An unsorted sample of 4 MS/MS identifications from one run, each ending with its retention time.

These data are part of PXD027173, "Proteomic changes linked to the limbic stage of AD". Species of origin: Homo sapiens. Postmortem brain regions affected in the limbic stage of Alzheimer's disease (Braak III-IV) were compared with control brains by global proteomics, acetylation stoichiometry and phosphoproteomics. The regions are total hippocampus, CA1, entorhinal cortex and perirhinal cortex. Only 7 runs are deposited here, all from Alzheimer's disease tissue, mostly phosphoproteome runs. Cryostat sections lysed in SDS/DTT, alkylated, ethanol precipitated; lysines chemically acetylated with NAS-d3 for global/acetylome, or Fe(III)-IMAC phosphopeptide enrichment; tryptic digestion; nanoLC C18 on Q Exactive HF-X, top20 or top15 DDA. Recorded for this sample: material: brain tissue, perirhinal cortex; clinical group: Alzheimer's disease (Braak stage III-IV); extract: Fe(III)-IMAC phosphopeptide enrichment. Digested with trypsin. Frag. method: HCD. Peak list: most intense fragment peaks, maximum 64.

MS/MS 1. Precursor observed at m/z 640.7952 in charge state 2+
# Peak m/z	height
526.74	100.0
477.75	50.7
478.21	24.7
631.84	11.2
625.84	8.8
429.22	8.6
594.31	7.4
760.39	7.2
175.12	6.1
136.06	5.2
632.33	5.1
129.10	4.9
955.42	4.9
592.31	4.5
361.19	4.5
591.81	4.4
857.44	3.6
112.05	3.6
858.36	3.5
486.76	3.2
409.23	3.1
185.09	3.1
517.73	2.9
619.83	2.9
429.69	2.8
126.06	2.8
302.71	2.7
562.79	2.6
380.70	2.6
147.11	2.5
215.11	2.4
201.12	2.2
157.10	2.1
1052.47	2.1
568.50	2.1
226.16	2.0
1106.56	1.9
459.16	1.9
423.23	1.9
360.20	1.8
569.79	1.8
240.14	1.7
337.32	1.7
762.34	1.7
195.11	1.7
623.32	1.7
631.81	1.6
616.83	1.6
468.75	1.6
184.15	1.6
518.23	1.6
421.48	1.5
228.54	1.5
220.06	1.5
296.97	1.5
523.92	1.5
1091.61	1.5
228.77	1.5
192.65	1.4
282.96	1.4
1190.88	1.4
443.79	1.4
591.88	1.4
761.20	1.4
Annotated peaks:
ion	m/z
y9 2+	526.74
y9-H3PO4 2+	477.75
y8 2+	478.21
y8-H3PO4 2+	429.22
y5	594.31
y7-H3PO4	760.39
y1	175.12
y8	955.42
y8-H3PO4	857.44
y7	858.36
y9-H2O 2+	517.73
y7 2+	429.69
y7-H3PO4 2+	380.70
a2	201.12
y9	1052.47
internal-PPPS[Phospho]	459.16
b4	423.23
y3	360.20
internal-PP	195.11
y9-NH3 2+	518.23
Candidate sequences:
#1 LDPPPS[Phospho]PHANR (0.99)
RT (min): 27.1

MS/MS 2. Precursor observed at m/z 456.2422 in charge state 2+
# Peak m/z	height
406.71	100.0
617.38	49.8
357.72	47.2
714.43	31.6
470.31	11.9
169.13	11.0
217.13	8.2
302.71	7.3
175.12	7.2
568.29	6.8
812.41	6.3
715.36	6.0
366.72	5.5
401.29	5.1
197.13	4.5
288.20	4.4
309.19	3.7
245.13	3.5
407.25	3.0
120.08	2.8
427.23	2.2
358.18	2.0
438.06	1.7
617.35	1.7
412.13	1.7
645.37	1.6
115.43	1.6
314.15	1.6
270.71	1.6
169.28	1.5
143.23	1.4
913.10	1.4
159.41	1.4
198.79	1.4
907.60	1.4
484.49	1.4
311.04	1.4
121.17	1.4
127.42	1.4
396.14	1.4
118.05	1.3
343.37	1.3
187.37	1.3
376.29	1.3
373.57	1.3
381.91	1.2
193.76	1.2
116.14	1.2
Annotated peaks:
ion	m/z
y6 2+	406.71
y5-H3PO4	617.38
y6-H3PO4 2+	357.72
y6-H3PO4	714.43
y4-H3PO4	470.31
a2	169.13
internal-PF-CO	217.13
y1	175.12
y4	568.29
y6	812.41
y5	715.36
y3	401.29
b2	197.13
y2	288.20
y5-H3PO4 2+	309.19
internal-PF	245.13
prec-H3PO4 2+	407.25
immonium F	120.08
y5 2+	358.18
internal-PFS[Phospho]	412.13
Candidate sequences:
#1 VPFS[Phospho]LLR (0.99)
RT (min): 106.8

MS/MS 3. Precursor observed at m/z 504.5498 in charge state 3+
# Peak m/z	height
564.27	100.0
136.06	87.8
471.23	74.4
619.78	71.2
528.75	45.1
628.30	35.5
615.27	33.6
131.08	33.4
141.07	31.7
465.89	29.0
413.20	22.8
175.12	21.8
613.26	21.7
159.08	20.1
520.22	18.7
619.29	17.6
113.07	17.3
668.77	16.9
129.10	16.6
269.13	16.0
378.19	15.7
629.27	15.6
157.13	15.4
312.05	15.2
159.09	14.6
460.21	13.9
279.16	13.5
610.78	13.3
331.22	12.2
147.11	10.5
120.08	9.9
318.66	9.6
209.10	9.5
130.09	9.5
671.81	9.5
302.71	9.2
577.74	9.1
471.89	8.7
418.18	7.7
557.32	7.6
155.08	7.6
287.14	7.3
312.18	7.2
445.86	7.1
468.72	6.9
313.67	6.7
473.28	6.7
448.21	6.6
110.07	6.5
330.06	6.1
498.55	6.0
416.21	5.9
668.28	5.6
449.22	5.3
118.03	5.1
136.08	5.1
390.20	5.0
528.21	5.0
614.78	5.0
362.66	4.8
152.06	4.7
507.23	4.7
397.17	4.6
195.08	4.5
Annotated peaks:
ion	m/z
y9-H3PO4 2+	564.27
y7-H3PO4 2+	471.23
y8-H3PO4 2+	528.75
y10-H3PO4 2+	628.30
a2	131.08
b2-H2O	141.07
y1	175.12
y9 2+	613.26
b2	159.08
y7 2+	520.22
y10-NH3 2+	668.77
b3-H2O	269.13
y6-H3PO4 2+	378.19
immonium W	159.09
y4 2+	279.16
y2	331.22
y8 2+	577.74
prec-H3PO4 3+	471.89
y6-H2O 2+	418.18
y4	557.32
b3	287.14
y5-H3PO4 2+	313.67
prec-H2O 3+	498.55
y10-H2O 2+	668.28
y5 2+	362.66
Candidate sequences:
#1 GTQADWES[Phospho]PERR (0.99)
RT (min): 37.3

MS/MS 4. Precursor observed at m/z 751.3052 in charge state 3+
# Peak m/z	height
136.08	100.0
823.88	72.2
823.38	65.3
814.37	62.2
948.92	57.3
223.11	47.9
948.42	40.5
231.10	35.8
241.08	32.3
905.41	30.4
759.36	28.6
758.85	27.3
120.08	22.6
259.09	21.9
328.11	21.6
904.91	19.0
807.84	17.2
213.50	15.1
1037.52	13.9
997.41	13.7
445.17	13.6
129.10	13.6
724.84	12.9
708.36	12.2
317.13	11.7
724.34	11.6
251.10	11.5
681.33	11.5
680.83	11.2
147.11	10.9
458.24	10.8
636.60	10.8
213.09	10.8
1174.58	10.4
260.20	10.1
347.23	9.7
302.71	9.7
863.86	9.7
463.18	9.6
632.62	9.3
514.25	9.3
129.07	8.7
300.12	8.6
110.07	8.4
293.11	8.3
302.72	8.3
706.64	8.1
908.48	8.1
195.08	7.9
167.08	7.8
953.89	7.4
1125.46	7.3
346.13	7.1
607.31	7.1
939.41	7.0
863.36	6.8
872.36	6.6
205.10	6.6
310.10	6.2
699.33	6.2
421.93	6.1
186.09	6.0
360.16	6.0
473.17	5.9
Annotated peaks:
ion	m/z
immonium Y	136.08
y15-H3PO4 2+ isotope	823.88
y15-H3PO4 2+	823.38
y17-H3PO4 2+ isotope	948.92
internal-SY-CO	223.11
y17-H3PO4 2+	948.42
a2	231.10
b2-H2O	241.08
y16-H3PO4 2+ isotope	905.41
y14-H3PO4 2+ isotope	759.36
y14-H3PO4 2+	758.85
b2	259.09
b3-H2O	328.11
y16-H3PO4 2+	904.91
y14 2+	807.84
y9	1037.52
y17 2+	997.41
y1-H2O	129.10
y13 2+ isotope	724.84
y6	708.36
y13 2+	724.34
internal-SY	251.10
y12 2+ isotope	681.33
y12 2+	680.83
y1	147.11
y10	1174.58
y2	260.20
y3	347.23
y15-NH3 2+	863.86
immonium H	110.07
internal-YE	293.11
y8	908.48
y16 2+	953.89
b3	346.13
y5	607.31
y15-H2O 2+	863.36
y15 2+	872.36
Candidate sequences:
#1 EESYES[Phospho]SGEHESLTMESLK (0.95)
RT (min): 75.1